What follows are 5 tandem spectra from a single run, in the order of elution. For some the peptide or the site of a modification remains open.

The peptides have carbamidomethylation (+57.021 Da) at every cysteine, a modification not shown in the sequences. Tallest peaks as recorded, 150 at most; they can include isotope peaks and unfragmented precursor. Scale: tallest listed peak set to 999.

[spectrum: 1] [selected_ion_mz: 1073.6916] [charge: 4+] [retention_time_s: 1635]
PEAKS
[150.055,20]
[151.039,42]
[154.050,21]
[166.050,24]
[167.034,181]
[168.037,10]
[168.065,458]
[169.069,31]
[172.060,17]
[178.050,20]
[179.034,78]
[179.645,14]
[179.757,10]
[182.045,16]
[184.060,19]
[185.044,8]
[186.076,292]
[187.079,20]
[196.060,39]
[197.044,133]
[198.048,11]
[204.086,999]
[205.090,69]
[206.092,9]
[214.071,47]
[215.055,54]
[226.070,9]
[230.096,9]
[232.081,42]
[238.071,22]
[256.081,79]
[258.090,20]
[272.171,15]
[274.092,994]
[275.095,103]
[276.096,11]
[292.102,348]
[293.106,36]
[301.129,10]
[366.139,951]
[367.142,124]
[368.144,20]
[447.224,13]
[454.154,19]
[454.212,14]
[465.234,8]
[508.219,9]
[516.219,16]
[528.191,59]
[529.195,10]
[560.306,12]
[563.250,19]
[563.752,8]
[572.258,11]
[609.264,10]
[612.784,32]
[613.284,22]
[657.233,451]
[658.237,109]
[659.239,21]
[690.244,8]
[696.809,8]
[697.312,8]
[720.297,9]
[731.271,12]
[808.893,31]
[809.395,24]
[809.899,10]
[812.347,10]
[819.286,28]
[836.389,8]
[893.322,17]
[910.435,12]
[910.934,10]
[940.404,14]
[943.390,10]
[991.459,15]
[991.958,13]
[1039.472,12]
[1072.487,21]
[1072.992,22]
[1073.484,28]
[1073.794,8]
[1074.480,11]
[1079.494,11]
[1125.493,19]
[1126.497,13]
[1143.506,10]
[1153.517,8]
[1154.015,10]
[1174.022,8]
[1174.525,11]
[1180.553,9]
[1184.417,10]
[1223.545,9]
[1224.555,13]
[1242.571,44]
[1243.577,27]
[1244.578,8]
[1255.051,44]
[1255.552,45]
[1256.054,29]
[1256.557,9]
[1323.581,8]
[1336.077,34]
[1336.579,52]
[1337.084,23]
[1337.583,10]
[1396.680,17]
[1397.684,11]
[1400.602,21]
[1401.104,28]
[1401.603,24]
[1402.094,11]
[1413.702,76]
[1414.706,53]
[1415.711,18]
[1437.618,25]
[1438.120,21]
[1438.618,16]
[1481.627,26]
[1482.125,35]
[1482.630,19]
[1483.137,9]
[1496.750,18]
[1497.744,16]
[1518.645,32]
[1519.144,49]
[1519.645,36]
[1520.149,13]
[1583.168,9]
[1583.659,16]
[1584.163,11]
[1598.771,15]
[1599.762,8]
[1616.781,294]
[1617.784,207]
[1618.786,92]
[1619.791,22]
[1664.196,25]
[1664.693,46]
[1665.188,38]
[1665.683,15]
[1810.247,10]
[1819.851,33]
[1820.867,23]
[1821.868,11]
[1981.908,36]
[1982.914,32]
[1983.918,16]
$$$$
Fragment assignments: no assignments
Peptide matches: none found

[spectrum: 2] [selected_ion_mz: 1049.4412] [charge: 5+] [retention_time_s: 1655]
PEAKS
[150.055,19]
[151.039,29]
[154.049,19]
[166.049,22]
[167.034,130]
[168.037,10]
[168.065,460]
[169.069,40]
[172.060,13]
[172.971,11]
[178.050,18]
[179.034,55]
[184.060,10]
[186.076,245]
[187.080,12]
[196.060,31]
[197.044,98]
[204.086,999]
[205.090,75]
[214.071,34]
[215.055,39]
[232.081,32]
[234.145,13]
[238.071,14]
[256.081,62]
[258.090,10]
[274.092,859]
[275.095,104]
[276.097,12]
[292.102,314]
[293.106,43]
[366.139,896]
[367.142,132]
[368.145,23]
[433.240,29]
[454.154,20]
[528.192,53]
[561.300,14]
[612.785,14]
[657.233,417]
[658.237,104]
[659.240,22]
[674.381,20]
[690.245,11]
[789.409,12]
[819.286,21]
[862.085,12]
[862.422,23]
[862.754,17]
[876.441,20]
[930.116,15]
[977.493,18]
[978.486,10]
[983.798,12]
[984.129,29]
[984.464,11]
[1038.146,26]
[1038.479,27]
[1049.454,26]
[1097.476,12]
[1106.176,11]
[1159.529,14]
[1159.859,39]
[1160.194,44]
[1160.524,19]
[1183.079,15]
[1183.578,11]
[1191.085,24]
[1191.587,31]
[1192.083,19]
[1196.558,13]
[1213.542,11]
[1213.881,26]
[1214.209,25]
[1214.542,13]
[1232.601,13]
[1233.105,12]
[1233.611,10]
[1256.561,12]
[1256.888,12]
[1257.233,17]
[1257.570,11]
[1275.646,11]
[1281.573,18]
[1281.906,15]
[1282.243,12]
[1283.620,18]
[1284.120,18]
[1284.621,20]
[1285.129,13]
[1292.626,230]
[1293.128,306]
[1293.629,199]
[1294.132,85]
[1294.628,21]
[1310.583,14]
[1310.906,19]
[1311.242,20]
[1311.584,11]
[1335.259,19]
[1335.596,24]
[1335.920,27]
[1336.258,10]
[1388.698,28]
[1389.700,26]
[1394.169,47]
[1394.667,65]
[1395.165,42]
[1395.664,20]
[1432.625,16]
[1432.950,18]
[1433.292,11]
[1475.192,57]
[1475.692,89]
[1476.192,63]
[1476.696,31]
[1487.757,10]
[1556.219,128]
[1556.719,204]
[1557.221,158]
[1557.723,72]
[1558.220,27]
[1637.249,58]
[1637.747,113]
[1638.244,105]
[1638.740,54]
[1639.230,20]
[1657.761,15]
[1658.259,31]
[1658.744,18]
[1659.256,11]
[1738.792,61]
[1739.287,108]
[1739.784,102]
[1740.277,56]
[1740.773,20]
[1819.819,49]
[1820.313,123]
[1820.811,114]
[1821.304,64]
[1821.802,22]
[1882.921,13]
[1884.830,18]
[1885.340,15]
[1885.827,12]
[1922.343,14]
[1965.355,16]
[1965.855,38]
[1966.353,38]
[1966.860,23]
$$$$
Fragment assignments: 168.065 is ox HexNAc-2H2O; 169.069 is ox HexNAc-2H2O iso1; 186.076 is ox HexNAc-H2O; 187.080 is ox HexNAc-H2O iso1; 204.086 is ox HexNAc; 205.090 is ox HexNAc iso1; 234.145 is y(2); 274.092 is ox NeuAc-H2O; 275.095 is ox NeuAc-H2O iso1; 276.097 is ox NeuAc-H2O iso2; 292.102 is ox NeuAc; 293.106 is ox NeuAc iso1; 366.139 is ox HexHexNAc; 367.142 is ox HexHexNAc iso1; 368.145 is ox HexHexNAc iso2; 433.240 is y(4); 528.192 is ox Hex2HexNAc; 561.300 is y(5); 657.233 is ox HexHexNAcNeuAc; 658.237 is ox HexHexNAcNeuAc iso1; 659.240 is ox HexHexNAcNeuAc iso2; 674.381 is y(6); 789.409 is y(7); 862.085 is Y1 3+; 862.422 is Y1 3+ iso1; 862.754 is Y1 3+ iso2; 876.441 is y(8); 977.493 is y(9); 983.798 is Y3 3+; 984.129 is Y3 3+ iso1; 984.464 is Y3 3+ iso2; 1191.085 is Y0 2+; 1191.587 is Y0 2+ iso1; 1192.083 is Y0 2+ iso2; 1292.626 is Y1 2+; 1293.128 is Y1 2+ iso1; 1293.629 is Y1 2+ iso2; 1294.132 is Y1 2+ iso3; 1388.698 is y(14); 1389.700 is y(14) iso1; 1394.169 is Y2 2+; 1394.667 is Y2 2+ iso1; 1395.165 is Y2 2+ iso2; 1395.664 is Y2 2+ iso3; 1475.192 is Y3 2+; 1475.692 is Y3 2+ iso1; 1476.192 is Y3 2+ iso2; 1476.696 is Y3 2+ iso3; 1487.757 is y(15); 1556.219 is Y4 2+; 1556.719 is Y4 2+ iso1; 1557.221 is Y4 2+ iso2; 1557.723 is Y4 2+ iso3; 1637.249 is Y5 2+; 1637.747 is Y5 2+ iso1; 1638.244 is Y5 2+ iso2; 1638.740 is Y5 2+ iso3
Peptide matches:
1) NN(+2861.00)ATVHEQVGGPSLTSDLQAQSK as its M+1 isotope (0.90)
Calculated mass: 5241.1619 Da | Bonds covered: 9 of 22

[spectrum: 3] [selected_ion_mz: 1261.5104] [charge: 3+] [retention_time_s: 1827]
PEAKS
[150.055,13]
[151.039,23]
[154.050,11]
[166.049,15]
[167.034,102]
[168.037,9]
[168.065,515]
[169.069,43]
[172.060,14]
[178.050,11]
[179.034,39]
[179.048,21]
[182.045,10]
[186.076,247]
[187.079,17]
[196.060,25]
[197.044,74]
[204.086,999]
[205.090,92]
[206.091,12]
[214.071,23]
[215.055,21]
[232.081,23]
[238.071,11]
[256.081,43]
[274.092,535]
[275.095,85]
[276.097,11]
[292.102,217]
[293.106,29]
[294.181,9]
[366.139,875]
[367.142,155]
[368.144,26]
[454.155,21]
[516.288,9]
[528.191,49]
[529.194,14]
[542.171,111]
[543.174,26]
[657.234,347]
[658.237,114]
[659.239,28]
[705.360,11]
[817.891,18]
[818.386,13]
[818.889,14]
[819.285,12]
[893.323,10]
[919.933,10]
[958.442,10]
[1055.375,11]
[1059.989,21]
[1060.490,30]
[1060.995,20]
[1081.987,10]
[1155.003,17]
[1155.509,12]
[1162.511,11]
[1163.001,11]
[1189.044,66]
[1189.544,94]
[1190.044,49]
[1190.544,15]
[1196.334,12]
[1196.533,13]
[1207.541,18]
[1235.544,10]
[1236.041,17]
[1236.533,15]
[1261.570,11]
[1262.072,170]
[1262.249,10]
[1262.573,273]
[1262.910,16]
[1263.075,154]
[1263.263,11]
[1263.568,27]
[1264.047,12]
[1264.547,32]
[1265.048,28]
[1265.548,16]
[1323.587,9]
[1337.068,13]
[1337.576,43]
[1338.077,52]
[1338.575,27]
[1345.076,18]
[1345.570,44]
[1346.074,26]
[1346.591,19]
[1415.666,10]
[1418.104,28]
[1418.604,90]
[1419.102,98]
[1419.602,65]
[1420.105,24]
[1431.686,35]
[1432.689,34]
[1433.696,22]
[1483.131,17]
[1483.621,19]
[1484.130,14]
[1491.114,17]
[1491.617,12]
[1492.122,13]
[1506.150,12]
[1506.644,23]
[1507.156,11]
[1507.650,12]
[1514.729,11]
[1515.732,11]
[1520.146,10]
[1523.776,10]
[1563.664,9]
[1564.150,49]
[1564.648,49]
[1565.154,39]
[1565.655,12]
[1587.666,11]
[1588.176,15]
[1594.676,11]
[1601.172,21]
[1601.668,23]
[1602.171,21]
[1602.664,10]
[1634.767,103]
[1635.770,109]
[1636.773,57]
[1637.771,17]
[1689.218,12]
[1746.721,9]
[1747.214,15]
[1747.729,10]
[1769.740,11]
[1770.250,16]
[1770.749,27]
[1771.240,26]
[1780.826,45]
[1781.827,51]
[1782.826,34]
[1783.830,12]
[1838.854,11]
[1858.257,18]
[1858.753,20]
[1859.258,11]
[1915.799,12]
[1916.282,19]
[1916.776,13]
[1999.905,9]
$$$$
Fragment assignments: no assignments
Peptide matches: no peptide assigned

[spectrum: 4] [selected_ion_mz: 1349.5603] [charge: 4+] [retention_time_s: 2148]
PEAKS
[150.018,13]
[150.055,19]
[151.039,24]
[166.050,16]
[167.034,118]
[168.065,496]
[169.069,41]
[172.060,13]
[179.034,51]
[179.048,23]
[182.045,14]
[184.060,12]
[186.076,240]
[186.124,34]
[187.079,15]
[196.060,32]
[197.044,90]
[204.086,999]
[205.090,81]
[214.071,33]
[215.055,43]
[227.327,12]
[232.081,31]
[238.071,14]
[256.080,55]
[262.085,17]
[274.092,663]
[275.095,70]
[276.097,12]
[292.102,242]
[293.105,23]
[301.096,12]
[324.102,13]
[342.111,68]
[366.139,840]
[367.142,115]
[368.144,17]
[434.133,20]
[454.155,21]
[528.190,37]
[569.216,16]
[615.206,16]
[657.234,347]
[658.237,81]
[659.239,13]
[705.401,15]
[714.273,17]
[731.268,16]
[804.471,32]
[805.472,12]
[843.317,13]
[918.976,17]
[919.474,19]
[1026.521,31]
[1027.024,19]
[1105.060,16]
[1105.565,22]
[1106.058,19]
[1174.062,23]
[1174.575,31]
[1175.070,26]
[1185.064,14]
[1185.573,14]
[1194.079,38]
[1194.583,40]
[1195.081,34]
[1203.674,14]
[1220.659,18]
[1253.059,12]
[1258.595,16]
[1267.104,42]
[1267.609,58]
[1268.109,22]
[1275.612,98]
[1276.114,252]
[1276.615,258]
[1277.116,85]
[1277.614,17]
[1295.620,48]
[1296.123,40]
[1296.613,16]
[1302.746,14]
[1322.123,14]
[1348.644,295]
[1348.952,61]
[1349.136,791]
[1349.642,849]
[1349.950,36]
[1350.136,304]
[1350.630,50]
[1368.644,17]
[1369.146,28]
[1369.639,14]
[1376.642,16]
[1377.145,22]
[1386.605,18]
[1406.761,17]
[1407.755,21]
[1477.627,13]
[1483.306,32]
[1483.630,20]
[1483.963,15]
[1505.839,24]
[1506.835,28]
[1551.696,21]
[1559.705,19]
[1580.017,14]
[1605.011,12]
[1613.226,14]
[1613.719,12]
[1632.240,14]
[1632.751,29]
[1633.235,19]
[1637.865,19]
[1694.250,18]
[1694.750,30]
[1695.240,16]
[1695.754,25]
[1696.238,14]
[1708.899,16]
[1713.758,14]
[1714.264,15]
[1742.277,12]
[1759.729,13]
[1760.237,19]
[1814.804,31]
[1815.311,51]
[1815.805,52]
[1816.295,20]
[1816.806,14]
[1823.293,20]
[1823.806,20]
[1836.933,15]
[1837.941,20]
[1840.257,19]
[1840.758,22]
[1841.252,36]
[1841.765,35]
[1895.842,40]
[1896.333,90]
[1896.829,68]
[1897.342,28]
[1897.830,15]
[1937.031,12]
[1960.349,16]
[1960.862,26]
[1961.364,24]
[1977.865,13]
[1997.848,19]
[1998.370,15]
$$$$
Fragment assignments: 168.065 is ox HexNAc-2H2O; 169.069 is ox HexNAc-2H2O iso1; 186.076 is ox HexNAc-H2O; 186.124 is internal-GK; 187.079 is ox HexNAc-H2O iso1; 204.086 is ox HexNAc; 205.090 is ox HexNAc iso1; 262.085 is internal-TC; 274.092 is ox NeuAc-H2O; 275.095 is ox NeuAc-H2O iso1; 276.097 is ox NeuAc-H2O iso2; 292.102 is ox NeuAc; 293.105 is ox NeuAc iso1; 324.102 is y(2)-H2O; 342.111 is y(2); 366.139 is ox HexHexNAc; 367.142 is ox HexHexNAc iso1; 368.144 is ox HexHexNAc iso2; 434.133 is internal-DGTC; 528.190 is ox Hex2HexNAc; 615.206 is y(5); 657.234 is ox HexHexNAcNeuAc; 658.237 is ox HexHexNAcNeuAc iso1; 659.239 is ox HexHexNAcNeuAc iso2; 705.401 is b(7); 714.273 is y(6); 804.471 is b(8); 805.472 is b(8) iso1; 843.317 is y(7); 1174.062 is Y0 2+; 1203.674 is b(12); 1275.612 is Y1 2+; 1276.114 is Y1 2+ iso1; 1276.615 is Y1 2+ iso2; 1277.116 is Y1 2+ iso3; 1302.746 is b(13)
Peptide matches:
1) LAGKPTHVN(+3048.08)VSVVMAEVDGTCY (0.90)
Calculated mass: 5394.2193 Da | Error: -1.3 ppm | Bonds covered: 8 of 21

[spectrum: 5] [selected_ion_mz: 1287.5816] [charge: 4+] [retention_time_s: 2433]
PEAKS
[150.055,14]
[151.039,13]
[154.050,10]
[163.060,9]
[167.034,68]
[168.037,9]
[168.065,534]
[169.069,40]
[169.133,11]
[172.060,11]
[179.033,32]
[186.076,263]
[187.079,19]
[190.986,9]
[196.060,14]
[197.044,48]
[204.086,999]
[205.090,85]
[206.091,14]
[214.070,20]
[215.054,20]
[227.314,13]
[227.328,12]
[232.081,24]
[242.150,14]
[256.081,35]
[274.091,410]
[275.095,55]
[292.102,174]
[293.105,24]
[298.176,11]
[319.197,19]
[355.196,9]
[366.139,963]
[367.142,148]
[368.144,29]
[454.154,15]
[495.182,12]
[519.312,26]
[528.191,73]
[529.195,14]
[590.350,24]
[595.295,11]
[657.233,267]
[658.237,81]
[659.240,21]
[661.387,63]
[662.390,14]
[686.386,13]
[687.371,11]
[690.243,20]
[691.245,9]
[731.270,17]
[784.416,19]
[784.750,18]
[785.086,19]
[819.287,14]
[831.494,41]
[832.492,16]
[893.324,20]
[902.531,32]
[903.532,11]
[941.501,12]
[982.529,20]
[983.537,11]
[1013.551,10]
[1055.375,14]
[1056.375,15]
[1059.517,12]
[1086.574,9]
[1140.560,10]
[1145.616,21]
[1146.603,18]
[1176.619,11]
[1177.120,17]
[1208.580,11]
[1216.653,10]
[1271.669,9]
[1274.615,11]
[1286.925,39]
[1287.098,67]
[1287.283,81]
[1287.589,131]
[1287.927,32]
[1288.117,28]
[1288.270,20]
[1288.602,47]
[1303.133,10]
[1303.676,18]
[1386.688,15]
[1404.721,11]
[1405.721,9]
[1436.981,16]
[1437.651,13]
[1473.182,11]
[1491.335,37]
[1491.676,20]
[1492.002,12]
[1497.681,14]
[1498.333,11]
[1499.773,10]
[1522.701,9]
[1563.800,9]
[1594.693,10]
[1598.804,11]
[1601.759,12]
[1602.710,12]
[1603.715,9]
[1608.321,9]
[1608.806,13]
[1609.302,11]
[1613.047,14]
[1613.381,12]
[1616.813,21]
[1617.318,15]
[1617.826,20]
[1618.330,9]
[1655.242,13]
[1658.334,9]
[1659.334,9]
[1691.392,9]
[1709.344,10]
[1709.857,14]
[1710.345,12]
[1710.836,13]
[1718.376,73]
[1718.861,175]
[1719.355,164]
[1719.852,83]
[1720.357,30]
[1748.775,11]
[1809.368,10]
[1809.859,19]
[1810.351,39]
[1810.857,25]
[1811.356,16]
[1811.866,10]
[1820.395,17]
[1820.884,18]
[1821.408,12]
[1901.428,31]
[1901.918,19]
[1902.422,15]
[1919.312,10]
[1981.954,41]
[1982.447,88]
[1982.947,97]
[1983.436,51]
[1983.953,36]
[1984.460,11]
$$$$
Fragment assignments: 168.065 is ox HexNAc-2H2O; 169.069 is ox HexNAc-2H2O iso1; 186.076 is ox HexNAc-H2O; 187.079 is ox HexNAc-H2O iso1; 204.086 is ox HexNAc; 205.090 is ox HexNAc iso1; 206.091 is ox HexNAc iso2; 242.150 is b(2); 274.091 is ox NeuAc-H2O; 275.095 is ox NeuAc-H2O iso1; 292.102 is ox NeuAc; 293.105 is ox NeuAc iso1; 298.176 is internal-SPL; 319.197 is y(3); 366.139 is ox HexHexNAc; 367.142 is ox HexHexNAc iso1; 368.144 is ox HexHexNAc iso2; 519.312 is y(5); 528.191 is ox Hex2HexNAc; 529.195 is ox Hex2HexNAc iso1; 590.350 is y(6); 657.233 is ox HexHexNAcNeuAc; 658.237 is ox HexHexNAcNeuAc iso1; 659.240 is ox HexHexNAcNeuAc iso2; 661.387 is y(7); 662.390 is y(7) iso1; 686.386 is b(6); 687.371 is internal-PLFTLD; 831.494 is y(9); 832.492 is y(9) iso1; 902.531 is y(10); 903.532 is y(10) iso1; 1145.616 is y(12); 1216.653 is y(13); 1303.676 is y(14); 1386.688 is b(13); 1404.721 is y(15); 1405.721 is y(15) iso1; 1616.813 is Y0 2+; 1617.318 is Y0 2+ iso1; 1617.826 is Y0 2+ iso2; 1618.330 is Y0 2+ iso3; 1981.954 is Y4 2+; 1982.447 is Y4 2+ iso1; 1982.947 is Y4 2+ iso2; 1983.436 is Y4 2+ iso3
Peptide matches:
1) IQSPLFTLDANADIGN(+1913.68)GTTSANEAGIAASITAK as its M+1 isotope (0.90)
Calculated mass: 5145.3029 Da | Bonds covered: 13 of 32

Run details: Enzyme used for proteolysis: trypsin. The fragments were produced by HCD.